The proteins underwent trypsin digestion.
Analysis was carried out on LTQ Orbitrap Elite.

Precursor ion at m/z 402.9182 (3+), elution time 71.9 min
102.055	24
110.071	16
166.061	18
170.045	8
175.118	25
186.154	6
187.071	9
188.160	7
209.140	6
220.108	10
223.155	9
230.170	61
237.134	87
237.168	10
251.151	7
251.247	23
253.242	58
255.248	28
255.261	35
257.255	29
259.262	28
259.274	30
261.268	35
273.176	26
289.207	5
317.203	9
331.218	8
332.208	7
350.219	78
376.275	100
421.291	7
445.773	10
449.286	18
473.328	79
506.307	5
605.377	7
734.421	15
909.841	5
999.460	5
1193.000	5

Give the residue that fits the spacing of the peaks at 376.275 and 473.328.
The match is proline (P): gap 97.053, residue mass 97.053.

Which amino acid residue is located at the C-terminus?
The residue is lysine (K).

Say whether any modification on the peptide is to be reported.
Yes. Modification list: a TMT 6/10/11-plex tag on K9.

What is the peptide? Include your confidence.
VHLVVGEPK[TMT6plex] - almost certain

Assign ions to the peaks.
102.055 -> imm. E; 110.071 -> imm. H; 187.071 -> int GE; 209.140 -> a2; 223.155 -> int HL-CO; 230.170 -> whole tag; 237.134 -> b2; 237.168 -> y2^2; 251.151 -> int HL; 332.208 -> b3-H2O; 350.219 -> b3; 376.275 -> y1; 421.291 -> a4; 449.286 -> b4; 473.328 -> y2; 605.377 -> b6; 734.421 -> b7

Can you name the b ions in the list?
b2, b3, b4, b6 and b7.

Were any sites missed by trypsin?
No.